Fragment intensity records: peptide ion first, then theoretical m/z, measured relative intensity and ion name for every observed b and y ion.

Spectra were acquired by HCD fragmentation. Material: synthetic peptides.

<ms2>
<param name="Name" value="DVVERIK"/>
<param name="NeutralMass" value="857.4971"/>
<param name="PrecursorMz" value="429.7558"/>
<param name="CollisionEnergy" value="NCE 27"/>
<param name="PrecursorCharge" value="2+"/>
<m_z>712.399 644.409 599.315 545.341 443.214 416.298 372.242 322.708 314.171 260.197 215.103 147.113</m_z>
<i>47 999 42 353 5 70 146 304 30 13 347 54</i>
<ion>"b6" "y5" "b5" "y4" "b4" "y3" "y6 2+" "y5 2+" "b3" "y2" "b2" "y1"</ion>
</ms2>

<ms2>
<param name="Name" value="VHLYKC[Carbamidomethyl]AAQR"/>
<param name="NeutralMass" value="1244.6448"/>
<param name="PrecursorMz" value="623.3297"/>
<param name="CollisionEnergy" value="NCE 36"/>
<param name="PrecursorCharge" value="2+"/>
<m_z>1009.525 896.441 733.377 605.282 573.795 505.266 445.252 350.219 237.135 175.119</m_z>
<i>999 820 266 212 229 33 38 336 838 189</i>
<ion>"y8" "y7" "y6" "y5" "y9 2+" "y8 2+" "y4" "b3" "b2" "y1"</ion>
</ms2>

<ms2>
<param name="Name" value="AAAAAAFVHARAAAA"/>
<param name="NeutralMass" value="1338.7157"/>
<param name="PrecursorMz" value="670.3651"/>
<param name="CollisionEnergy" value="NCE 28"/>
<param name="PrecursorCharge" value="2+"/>
<m_z>1126.612 1055.574 1037.564 984.537 913.500 881.463 810.426 766.432 673.367 667.363 634.847 625.841 599.328 590.323 574.298 563.809 554.804 530.305 528.291 519.286 492.772 459.267 457.254 427.230 356.193 285.156 214.119 161.092 143.081</m_z>
<i>172 468 79 777 916 112 133 678 190 998 276 999 615 960 327 274 382 411 288 297 335 206 76 539 547 593 442 96 143</i>
<ion>"y12" "y11" "b11" "y10" "y9" "b10" "b9" "y8" "b8" "y7" "y14 2+" "b14 2+" "y13 2+" "b13 2+" "b7" "y12 2+" "b12 2+" "y6" "y11 2+" "b11 2+" "y10 2+" "y5" "y9 2+" "b6" "b5" "b4" "b3" "y2" "b2"</ion>
</ms2>

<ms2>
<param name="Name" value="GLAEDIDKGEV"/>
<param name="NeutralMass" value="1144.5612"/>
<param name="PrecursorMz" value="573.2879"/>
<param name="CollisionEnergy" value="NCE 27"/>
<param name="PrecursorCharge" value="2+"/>
<m_z>1028.490 975.463 904.426 899.447 775.383 714.330 660.356 599.304 547.272 488.235 486.219 432.245 371.193 242.150 171.113 118.086</m_z>
<i>393 833 598 101 999 37 360 61 456 110 90 150 54 459 758 309</i>
<ion>"b10" "y9" "y8" "b9" "y7" "b7" "y6" "b6" "y5" "y9 2+" "b5" "y4" "b4" "b3" "b2" "y1"</ion>
</ms2>

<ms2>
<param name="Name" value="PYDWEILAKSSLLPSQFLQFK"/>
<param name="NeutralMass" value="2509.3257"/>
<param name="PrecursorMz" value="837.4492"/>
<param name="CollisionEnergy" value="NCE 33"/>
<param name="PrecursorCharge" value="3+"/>
<m_z>1522.863 1394.768 1307.736 1125.612 1107.620 994.536 988.477 917.440 910.538 897.483 810.451 804.356 702.364 691.272 682.392 562.230 535.324 497.771 422.240 376.150 294.181 261.123 147.113</m_z>
<i>38 92 37 50 159 999 78 105 28 124 61 252 62 235 90 78 101 218 101 427 124 123 43</i>
<ion>"y13" "y12" "y11" "y19 2+" "y9" "y8" "b8" "b7" "y16 2+" "y7" "y6" "b6" "b12 2+" "b5" "y5" "b4" "y4" "y8 2+" "y3" "b3" "y2" "b2" "y1"</ion>
</ms2>

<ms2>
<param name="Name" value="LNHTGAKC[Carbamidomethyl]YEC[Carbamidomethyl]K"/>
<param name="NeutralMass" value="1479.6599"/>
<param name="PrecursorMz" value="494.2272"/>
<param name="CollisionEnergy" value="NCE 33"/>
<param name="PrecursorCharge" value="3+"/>
<m_z>759.280 684.295 627.274 599.249 594.299 558.744 508.220 444.191 436.186 380.144 365.193 307.143 147.113</m_z>
<i>881 601 849 902 414 733 485 427 294 327 340 999 383</i>
<ion>"y5" "y11 2+" "y10 2+" "y4" "b6" "y9 2+" "y8 2+" "y6 2+" "y3" "y5 2+" "b3" "y2" "y1"</ion>
</ms2>

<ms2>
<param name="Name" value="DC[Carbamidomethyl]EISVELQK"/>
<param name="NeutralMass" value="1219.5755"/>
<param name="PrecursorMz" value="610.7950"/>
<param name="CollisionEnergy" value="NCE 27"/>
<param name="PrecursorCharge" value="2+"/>
<m_z>945.525 816.483 703.398 616.366 553.282 518.192 517.298 405.107 388.255 276.065 147.113</m_z>
<i>650 533 999 204 88 68 235 811 164 577 390</i>
<ion>"y8" "y7" "y6" "y5" "y9 2+" "b4" "y4" "b3" "y3" "b2" "y1"</ion>
</ms2>

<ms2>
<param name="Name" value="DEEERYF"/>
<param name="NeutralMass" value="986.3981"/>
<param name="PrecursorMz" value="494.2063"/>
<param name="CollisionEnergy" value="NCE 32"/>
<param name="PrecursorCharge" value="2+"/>
<m_z>872.378 822.326 743.336 659.263 614.293 485.251 374.119 330.135 329.150 245.077 166.086</m_z>
<i>25 47 999 93 461 185 30 10 58 368 277</i>
<ion>"y6" "b6" "y5" "b5" "y4" "y3" "b3" "b5 2+" "y2" "b2" "y1"</ion>
</ms2>